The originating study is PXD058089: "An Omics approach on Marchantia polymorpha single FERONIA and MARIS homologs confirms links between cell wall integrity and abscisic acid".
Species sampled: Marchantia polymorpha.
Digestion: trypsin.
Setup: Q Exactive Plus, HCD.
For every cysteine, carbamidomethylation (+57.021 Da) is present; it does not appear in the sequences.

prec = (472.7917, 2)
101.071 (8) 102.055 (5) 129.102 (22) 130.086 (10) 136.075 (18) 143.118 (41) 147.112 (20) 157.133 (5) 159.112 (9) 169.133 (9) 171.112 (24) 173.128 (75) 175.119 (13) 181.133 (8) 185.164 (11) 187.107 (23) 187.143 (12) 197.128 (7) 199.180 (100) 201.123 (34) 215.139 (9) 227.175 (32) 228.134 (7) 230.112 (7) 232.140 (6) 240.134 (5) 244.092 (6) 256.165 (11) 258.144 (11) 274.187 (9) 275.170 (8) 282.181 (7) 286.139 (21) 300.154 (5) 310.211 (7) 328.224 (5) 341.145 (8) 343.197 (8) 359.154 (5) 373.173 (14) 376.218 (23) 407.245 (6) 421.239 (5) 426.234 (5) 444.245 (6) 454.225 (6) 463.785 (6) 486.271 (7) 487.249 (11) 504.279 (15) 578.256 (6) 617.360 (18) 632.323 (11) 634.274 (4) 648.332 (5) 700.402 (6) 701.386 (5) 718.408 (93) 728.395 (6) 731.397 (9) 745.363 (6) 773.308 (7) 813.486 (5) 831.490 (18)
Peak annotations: 147.112 [y1] | 275.170 [y2] | 376.218 [y3] | 504.279 [y4] | 617.360 [y5] | 718.408 [y6] | 831.490 [y7] | 227.175 [b2] | 328.224 [b3] | 129.102 [y1-H2O] | 130.086 [y1-NH3] | 258.144 [y2-NH3] | 486.271 [y4-H2O] | 487.249 [y4-NH3] | 700.402 [y6-H2O] | 701.386 [y6-NH3] | 813.486 [y7-H2O] | 407.245 [y7-H2O^2] | 310.211 [b3-H2O] | 199.180 [a2] | 463.785 [p-H2O^2] | 187.143 [int. LT-CO] | 197.128 [int. LT-H2O] | 215.139 [int. LT] | 230.112 [int. QT] | 343.197 [int. TLQ] | 444.245 [int. TLQT] | 101.071 [immonium Q]
Leading candidate: LLTLQTQK (confidence 99%)
Modifications: none
Formula: C42H77N11O13
Precursor error: -1.5 ppm
Precursor neutral mass: 943.569 Da
Order taken from the database: none